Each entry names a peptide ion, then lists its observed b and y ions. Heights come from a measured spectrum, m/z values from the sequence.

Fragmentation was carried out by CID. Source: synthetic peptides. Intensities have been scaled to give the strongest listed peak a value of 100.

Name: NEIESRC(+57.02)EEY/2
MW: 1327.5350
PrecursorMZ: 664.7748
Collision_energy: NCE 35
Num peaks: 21
244.0928 13 b2
311.1237 3 y2
357.1768 21 b3
422.1687 1 y6++
440.1664 1 y3
486.2195 8 b4
486.6900 2 y7++
509.7166 7 b8++
543.2321 5 y8++
573.2515 3 b5
574.2379 100 b9++
600.1970 9 y4
607.7534 2 y9++
729.3526 11 b6
756.2981 4 y5
843.3301 20 y6
889.3832 5 b7
972.3727 30 y7
1018.4258 21 b8
1085.4568 23 y8
1147.4684 13 b9

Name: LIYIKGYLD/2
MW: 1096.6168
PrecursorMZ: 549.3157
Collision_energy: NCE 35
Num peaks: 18
227.1754 19 b2
247.1288 3 y2
390.2387 6 b3
410.1922 1 y3
426.2549 5 b7++
436.2316 11 y7++
467.2137 6 y4
482.7969 34 b8++
492.7737 12 y8++
503.3228 10 b4
595.3086 5 y5
631.4178 4 b5
688.4392 2 b6
708.3926 12 y6
851.5026 7 b7
871.4560 100 y7
964.5866 9 b8
984.5400 3 y8

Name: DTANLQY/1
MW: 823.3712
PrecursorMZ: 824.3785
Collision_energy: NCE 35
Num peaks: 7
310.1397 7 y2
402.1619 10 b4
423.2238 6 y3
515.2460 98 b5
537.2667 5 y4
608.3038 19 y5
643.3046 100 b6

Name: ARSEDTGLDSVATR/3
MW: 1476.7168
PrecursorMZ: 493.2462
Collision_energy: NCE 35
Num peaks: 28
175.1190 2 y1
267.1557 2 y5++
276.1666 13 y2
324.6692 6 y6++
330.6510 3 b6++
347.2037 100 y3
359.1617 4 b7++
381.2112 4 y7++
409.7220 2 y8++
415.7038 60 b8++
444.2201 2 b4
446.2722 19 y4
460.2458 2 y9++
473.2173 43 b9++
516.7333 24 b10++
517.7593 9 y10++
533.3042 21 y5
559.2471 4 b5
566.2675 72 b11++
601.7860 26 b12++
648.3311 32 y6
652.3099 9 b13++
660.2947 5 b6
717.3162 18 b7
761.4152 1 y7
830.4003 9 b8
945.4272 2 b9
1032.4592 2 b10

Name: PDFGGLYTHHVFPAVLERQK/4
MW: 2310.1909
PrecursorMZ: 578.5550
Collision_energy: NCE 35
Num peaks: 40
213.0870 7 b2
216.1399 1 y3++
337.2032 3 y5++
360.1554 2 b3
386.7374 2 y6++
431.2725 3 y3
441.9226 6 y11+++
457.8875 2 b12+++
470.7823 9 y8++
487.6089 4 y12+++
490.2385 2 b13+++
494.7298 2 b9++
513.9175 2 b14+++
521.2914 3 y13+++
544.3166 5 y9++
546.9403 1 b15+++
560.3151 9 y4
563.2593 5 b10++
593.8508 6 y10++
612.7935 4 b11++
632.3477 4 y16+++
651.3549 9 y17+++
662.3802 12 y11++
673.3992 9 y5
679.6829 1 b18+++
686.3276 9 b12++
700.3777 100 y18+++
722.3691 3 b19+++
730.9097 5 y12++
738.7200 22 y19+++
770.3726 13 b14++
772.4676 4 y6
781.4335 4 y13++
819.9068 8 b15++
843.5047 2 y7
862.9652 6 y14++
940.5574 6 y8
976.5287 3 y17++
988.4523 1 b9
1087.6259 1 y9

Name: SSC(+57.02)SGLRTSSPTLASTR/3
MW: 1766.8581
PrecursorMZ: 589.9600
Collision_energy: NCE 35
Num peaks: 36
175.0713 6 b2
274.1635 1 y5++
276.1666 3 y2
335.1020 6 b3
363.1987 29 y3
373.2138 90 y7++
374.6740 7 b7++
416.7298 23 y8++
422.1340 6 b4
425.1978 7 b8++
434.2358 65 y4
460.2458 5 y9++
468.7138 35 b9++
479.1555 3 b5
510.7697 3 y10++
512.2299 31 b10++
547.3198 42 y5
560.7562 21 b11++
611.2800 12 b12++
645.3622 22 y12++
648.3675 20 y6
667.8221 28 b13++
673.8730 59 y13++
703.3406 21 b14++
717.3890 100 y14++
745.4203 86 y7
746.8566 31 b15++
748.3406 8 b7
797.3805 89 b16++
832.4523 32 y8
840.9203 4 y16++
849.3883 6 b8
919.4843 6 y9
936.4203 17 b9
1020.5320 4 y10
1023.4524 49 b10

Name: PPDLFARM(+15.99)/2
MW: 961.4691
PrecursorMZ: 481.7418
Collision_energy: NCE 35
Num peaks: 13
166.0532 37 y1
195.1128 3 b2
310.1397 11 b3
393.1915 14 y3
399.2189 20 b7++
423.2238 9 b4
433.2155 100 y7++
540.2599 20 y4
570.2922 6 b5
653.3439 17 y5
768.3709 17 y6
797.4304 57 b7
865.4236 31 y7